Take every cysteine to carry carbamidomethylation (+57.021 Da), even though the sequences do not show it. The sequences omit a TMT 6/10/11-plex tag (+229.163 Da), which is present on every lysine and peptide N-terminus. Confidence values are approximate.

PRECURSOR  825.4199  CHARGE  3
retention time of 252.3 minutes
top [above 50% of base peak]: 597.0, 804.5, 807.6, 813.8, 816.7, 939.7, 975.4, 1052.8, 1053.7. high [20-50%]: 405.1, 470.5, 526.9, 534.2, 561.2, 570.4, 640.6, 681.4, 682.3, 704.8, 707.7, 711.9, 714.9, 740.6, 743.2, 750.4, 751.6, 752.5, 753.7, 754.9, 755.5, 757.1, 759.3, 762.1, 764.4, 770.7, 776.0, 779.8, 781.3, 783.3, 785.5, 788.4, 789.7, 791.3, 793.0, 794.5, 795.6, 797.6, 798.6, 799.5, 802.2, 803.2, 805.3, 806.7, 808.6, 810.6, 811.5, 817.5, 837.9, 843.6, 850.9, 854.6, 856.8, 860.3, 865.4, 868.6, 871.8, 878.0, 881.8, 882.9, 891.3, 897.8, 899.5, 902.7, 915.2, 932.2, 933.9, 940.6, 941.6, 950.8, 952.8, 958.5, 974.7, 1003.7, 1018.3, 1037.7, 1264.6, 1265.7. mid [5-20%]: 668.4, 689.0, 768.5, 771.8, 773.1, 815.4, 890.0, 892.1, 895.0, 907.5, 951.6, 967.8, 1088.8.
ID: LLIADLAISACEFM(+15.99)FEETR (prob. 99%)
Chemical formula: C107[13C]4H177N24[15N]O34S2 | Calculated monoisotopic mass: 2473.2436 Da | Bonds covered: 11 of 18 | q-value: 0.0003 | Source protein: Long-chain specific acyl-CoA dehydrogenase, mitochondrial (Acadl, P15650) | Protein positions: 293-311 | Observed mass: 2473.238 Da | Order not shown by the fragments: L1-A4, C11-E12, F13-M14, E17-R19
Peak annotations:
ion	m/z
y3	405.1
y4	534.2
b9²⁺	570.4
b4	640.6
y10²⁺	668.4
y5	681.4
y5 13C	682.3
y11²⁺	711.9
b12²⁺	750.4
b5	755.5
y12²⁺	768.5
b6	868.6
b14²⁺	897.8
b7	939.7
b7 13C	940.6
y7	975.4
b8	1052.8
b8 13C	1053.7
y9	1264.6
y9 13C	1265.7

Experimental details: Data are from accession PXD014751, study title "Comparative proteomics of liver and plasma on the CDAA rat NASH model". The sample was prepared from Rattus norvegicus. Sample details: strain: Han Wistar (RjHan:WI); time: 12 weeks on diet; diet: CDAA and CSAA animals mixed in one TMT plex. Digestion enzyme: trypsin. The mass spectrometer used was Orbitrap Fusion Lumos, with CID as the fragmentation method. Fragment tolerance: 0.5 m/z.